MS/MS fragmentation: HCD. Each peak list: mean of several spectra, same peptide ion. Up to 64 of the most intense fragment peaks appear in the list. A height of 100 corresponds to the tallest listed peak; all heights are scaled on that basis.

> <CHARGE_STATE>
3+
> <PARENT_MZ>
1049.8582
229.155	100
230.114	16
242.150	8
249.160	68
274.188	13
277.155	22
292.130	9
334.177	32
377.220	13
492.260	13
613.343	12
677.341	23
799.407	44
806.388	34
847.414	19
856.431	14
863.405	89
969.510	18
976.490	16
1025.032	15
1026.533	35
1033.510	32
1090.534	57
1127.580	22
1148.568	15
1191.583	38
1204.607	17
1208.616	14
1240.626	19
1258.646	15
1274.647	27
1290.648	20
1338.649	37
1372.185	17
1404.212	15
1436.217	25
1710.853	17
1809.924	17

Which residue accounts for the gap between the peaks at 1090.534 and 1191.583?
Between the peaks lies a gap of 101.049, matching threonine (T), for which the residue mass is 101.048.

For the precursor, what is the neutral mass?
Subtract 1.00728 from the m/z and multiply the result by 3: 3146.553 Da.

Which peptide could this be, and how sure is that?
- YIGAYTALMDGRLDAVVFTGGIGENAAM[Oxidation]VR, almost certain

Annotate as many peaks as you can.
y2: 274.188
y4: 492.260
y6: 677.341
y7: 806.388
y8: 863.405
y9: 976.490
y10: 1033.510
y11: 1090.534
y12: 1191.583
y13: 1338.649
y20^2+: 1025.032
y23^2+: 1204.607
y25^2+: 1290.648
y26^2+: 1372.185
y28^2+: 1436.217
b2: 277.155
b3: 334.177
b16: 1710.853
b17: 1809.924
y6-CH4SO: 613.343
y8-CH4SO: 799.407
y10-CH4SO: 969.510
y11-CH4SO: 1026.533
y12-CH4SO: 1127.580
y13-CH4SO: 1274.647
y25-CH4SO^2+: 1258.646
y28-CH4SO^2+: 1404.212
b16-NH3^2+: 847.414
a2: 249.160
int IGA: 242.150
int GAY: 292.130

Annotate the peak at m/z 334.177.
The ion at m/z 334.177 is b3, corresponding to the first 3 residues (YIG), charge 1+.

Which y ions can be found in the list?
y2, y4, y6, y7, y8, y9, y10, y11, y12, y13, y20, y23, y25, y26 and y28.